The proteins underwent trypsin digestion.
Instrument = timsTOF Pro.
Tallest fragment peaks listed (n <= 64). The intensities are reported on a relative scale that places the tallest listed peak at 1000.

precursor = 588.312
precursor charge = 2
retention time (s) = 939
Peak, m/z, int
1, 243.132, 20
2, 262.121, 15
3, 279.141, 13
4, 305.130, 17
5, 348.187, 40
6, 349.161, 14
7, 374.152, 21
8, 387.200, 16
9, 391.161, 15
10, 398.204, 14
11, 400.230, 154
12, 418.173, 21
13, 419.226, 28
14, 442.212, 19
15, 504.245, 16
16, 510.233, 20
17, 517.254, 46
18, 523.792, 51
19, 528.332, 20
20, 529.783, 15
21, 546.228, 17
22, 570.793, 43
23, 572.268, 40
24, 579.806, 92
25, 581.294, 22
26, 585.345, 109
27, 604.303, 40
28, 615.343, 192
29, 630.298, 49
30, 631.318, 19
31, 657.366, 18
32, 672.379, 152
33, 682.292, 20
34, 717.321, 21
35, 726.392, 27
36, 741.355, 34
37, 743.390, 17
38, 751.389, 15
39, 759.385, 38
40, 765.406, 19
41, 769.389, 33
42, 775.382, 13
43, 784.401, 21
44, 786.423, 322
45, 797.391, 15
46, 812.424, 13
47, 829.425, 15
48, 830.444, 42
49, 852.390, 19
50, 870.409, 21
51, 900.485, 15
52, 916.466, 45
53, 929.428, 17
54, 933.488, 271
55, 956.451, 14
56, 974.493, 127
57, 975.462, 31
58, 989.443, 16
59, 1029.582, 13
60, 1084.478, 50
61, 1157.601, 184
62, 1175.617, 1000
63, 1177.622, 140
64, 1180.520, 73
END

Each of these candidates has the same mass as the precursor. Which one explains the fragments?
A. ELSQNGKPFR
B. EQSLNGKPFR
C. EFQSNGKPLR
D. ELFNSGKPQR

Candidate D, ELFNSGKPQR. How many b and y ions match? 4 for A, 2 for B, 1 for C and 9 for D.

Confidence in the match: confident
Fragment assignments: y3 = 400.230; y4 = 528.332; y5 = 585.345; y6 = 672.379; y7 = 786.423; y8 = 933.488; y9++ = 523.792; b2 = 243.132; b4 = 504.245; y7-NH3 = 769.389; y8-NH3 = 916.466; p-NH3++ = 579.806; p = 1175.617; internal-NSGK = 387.200